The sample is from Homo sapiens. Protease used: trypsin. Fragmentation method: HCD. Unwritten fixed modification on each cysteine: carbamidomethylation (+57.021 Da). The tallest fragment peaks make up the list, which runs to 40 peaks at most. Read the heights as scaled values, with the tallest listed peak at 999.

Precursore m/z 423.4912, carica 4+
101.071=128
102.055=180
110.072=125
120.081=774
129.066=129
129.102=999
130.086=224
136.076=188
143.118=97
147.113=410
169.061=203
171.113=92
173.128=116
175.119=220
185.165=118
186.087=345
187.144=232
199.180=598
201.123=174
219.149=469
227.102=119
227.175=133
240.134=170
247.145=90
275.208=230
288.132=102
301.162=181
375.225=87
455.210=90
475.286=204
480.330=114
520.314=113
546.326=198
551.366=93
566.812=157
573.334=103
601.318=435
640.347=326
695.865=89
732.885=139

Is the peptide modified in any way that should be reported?
No, nothing to report.

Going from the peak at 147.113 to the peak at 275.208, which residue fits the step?
Observed 128.095, residue mass 128.095, matched to lysine (K).

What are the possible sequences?
#1 LLGQFSEKELAAEKK (99%)

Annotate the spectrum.
y1+ = 147.113, y2+ = 275.208, y4+ = 475.286, y5+ = 546.326, y10++ = 566.812, y11++ = 640.347, y13++ = 732.885, b2+ = 227.175, y1-H2O+ = 129.102, y1-NH3+ = 130.086, y12-NH3++ = 695.865, a2+ = 199.180, Q immonium = 101.071, E immonium = 102.055, F immonium = 120.081